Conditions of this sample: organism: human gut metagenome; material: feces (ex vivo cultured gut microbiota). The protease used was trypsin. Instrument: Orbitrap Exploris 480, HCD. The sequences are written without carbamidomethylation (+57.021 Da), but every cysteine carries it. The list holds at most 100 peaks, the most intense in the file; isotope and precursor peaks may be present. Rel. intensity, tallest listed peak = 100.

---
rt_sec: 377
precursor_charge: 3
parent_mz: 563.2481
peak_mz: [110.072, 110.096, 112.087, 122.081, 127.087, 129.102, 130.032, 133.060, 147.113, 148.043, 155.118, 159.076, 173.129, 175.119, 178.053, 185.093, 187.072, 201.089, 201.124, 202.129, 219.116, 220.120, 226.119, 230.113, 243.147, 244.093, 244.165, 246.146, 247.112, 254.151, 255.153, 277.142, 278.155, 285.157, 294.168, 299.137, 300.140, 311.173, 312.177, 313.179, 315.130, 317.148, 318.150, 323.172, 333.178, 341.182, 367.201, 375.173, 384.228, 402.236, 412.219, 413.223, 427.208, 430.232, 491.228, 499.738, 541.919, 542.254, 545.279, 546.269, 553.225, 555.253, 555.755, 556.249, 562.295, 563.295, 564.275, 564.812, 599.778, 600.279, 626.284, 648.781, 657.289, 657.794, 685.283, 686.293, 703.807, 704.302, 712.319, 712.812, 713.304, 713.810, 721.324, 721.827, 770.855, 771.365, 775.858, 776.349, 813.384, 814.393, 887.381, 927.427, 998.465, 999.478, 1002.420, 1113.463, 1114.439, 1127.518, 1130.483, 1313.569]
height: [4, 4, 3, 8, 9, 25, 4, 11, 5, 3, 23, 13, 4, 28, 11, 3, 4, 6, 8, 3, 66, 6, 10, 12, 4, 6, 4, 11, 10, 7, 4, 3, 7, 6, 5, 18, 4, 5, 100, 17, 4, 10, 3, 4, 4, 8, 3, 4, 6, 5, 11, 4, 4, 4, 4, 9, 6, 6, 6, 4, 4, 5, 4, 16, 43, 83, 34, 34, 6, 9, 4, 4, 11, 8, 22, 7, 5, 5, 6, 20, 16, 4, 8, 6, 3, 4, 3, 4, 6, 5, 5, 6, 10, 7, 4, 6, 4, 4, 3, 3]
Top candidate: M(+15.99)VQDAEANKEEDHR
Confidence: 99%
Next best: nothing close
Mods: oxidation on M1
Precursor error: -2.5 ppm
Matched intensity: 47%
Bonds covered: 13 of 13
Precursor neutral mass: 1686.722 Da
Order not fixed by the main ion series: none
Annotation:
110.07,imm. H
112.09,imm. R-NH3
159.08,internal DA-CO
175.12,y1
187.07,internal DA
201.09,internal AE
219.12,a2
220.12,a2 M+1
243.15,internal NK
244.09,internal QD
247.11,b2
294.17,y2-H2O
311.17,b3-CH4SO
312.18,y2
313.18,y2 M+1
315.13,internal QDA
375.17,b3
427.21,y3
491.23,y8-NH3 2+
499.74,y8 2+
541.92,precursor-CH4SO 3+
542.25,precursor-CH4SO 3+ M+1
555.25,y9-H2O 2+
555.76,y9-H2O 2+ M+1
556.25,y4
599.78,y10 2+
600.28,y10 2+ M+1
626.28,b6-CH4SO
648.78,y11-NH3 2+
657.29,y11 2+
657.79,y11 2+ M+1
685.28,y5
712.32,y12-H2O 2+
712.81,y12-NH3 2+
721.32,y12 2+
721.83,y12 2+ M+1
770.86,y13 2+
813.38,y6
814.39,y6 M+1
927.43,y7
998.47,y8
999.48,y8 M+1
1127.52,y9
1313.57,y11